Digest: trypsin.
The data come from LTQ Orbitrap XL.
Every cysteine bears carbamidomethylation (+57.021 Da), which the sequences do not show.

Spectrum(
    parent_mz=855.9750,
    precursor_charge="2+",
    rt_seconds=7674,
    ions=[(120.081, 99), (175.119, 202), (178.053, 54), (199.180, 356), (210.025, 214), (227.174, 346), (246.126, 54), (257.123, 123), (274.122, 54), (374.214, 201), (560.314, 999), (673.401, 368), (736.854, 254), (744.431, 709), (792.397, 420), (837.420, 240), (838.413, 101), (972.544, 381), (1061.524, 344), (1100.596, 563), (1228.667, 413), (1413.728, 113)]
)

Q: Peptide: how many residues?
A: The peptide is 16 residues long.

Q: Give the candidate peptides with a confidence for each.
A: LLAGQQQDLAISVQAR, 0.99

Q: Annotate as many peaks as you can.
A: 175.119: y1, 199.180: a2, 227.174: b2, 257.123: internal-QQ, 374.214: y3, 560.314: y5, 673.401: y6, 744.431: y7, 837.420: b8-NH3, 972.544: y9, 1100.596: y10, 1228.667: y11, 1413.728: y13

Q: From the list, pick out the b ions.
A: b2.

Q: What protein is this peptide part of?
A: tRNA N6-adenosine threonylcarbamoyltransferase (tsaD, Q88QU6), residues 317 to 332.

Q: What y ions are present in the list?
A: y1, y3, y5, y6, y7, y9, y10, y11 and y13.